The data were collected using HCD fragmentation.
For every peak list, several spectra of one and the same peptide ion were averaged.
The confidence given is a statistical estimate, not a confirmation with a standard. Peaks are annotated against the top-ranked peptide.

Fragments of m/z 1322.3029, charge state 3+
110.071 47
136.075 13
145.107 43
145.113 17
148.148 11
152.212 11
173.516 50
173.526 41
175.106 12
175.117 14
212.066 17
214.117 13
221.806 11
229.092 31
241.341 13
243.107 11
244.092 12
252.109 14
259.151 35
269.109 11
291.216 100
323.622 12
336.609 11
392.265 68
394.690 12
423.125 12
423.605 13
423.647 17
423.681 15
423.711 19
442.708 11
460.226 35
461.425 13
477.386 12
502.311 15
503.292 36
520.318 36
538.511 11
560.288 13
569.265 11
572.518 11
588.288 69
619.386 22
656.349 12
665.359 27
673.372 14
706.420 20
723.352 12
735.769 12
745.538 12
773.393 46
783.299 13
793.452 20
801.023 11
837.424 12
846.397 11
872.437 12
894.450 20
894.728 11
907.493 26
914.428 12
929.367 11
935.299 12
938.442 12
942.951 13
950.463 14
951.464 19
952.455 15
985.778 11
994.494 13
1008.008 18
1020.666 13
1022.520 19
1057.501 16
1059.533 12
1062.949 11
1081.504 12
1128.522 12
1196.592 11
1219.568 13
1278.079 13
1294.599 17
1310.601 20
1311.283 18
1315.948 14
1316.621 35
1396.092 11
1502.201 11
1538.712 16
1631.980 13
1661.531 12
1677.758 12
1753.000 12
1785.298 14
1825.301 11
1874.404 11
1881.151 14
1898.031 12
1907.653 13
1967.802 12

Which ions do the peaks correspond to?
y1 +K(+144.10) at 291.216; y2 +T at 392.265; y3 +Q at 520.318; y4 +V at 619.386; y5 +S at 706.420; y6 +S at 793.452; y7 +N at 907.493; y8 +D at 1022.520; b1 +(+144.10)-N at 259.151; b3 +SN at 460.226; b4 +Q at 588.288; b8 at 1057.501; b9^2+ +K(+144.10) at 665.359; b11^2+ +TD at 773.393; b12^2+ +Q at 837.424; b13^2+ +N at 894.450; b14^2+ +N at 951.464; b15^2+ +L at 1008.008; y3-18 at 502.311; y3-17 at 503.292; b9-18^2+ at 656.349; b14-17^2+ at 942.951; a4 at 560.288; precursor-17^3+ at 1316.621; tag ion at 145.107

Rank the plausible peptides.
  (+144.10)-NSNQLQNNK(+144.10)TDQNNLTNNENQNNDNSSVQTK(+144.10) (confidence 99%)

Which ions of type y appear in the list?
y1, y2, y3, y4, y5, y6, y7 and y8.